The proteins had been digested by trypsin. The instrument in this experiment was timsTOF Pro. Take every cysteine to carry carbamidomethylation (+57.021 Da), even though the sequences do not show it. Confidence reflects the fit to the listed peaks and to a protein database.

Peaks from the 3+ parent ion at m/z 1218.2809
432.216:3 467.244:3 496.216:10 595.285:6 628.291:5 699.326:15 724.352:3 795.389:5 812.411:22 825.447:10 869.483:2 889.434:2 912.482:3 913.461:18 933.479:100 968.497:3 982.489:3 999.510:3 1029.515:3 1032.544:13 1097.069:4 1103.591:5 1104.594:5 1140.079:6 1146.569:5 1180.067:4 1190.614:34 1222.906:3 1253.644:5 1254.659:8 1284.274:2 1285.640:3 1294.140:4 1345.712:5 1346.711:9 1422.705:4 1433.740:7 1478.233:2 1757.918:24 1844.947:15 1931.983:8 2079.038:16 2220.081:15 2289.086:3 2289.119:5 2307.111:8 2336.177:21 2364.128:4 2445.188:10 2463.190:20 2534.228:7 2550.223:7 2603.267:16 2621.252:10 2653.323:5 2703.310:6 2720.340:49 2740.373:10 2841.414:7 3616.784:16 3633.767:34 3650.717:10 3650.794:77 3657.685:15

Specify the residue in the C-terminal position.
Arginine (R)

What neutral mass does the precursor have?
Result 3651.821 Da; calc: (m/z − 1.00728) × 3.

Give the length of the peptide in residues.
Length: 35 residues.

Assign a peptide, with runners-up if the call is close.
  QELQEALTSM[Oxidation]GLGSLFSSPNLSGVSAVPLQVSSM[Oxidation]R [99%]

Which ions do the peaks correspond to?
496.22 → y_4
595.29 → y_5
933.48 → y_8
467.24 → y_8++
1032.54 → y_9
1103.59 → y_10
1190.61 → y_11
1346.71 → y_13
1433.74 → y_14
1757.92 → y_17
1844.95 → y_18
1931.98 → y_19
2079.04 → y_20
1140.08 → y_22++
2336.18 → y_23
1253.64 → y_25++
2653.32 → y_26
2740.37 → y_27
2841.41 → y_28
628.29 → b_5
699.33 → b_6
812.41 → b_7
913.46 → b_8
2220.08 → b_21
2307.11 → b_22
2364.13 → b_23
2463.19 → b_24
2550.22 → b_25
2621.25 → b_26
2720.34 → b_27
432.22 → y_4-CH4SO
869.48 → y_8-CH4SO
795.39 → b_7-NH3
982.49 → b_9-H2O
2289.12 → b_22-H2O
2445.19 → b_24-H2O
2603.27 → b_26-H2O
2703.31 → b_27-NH3
1104.59 → y_10 iso1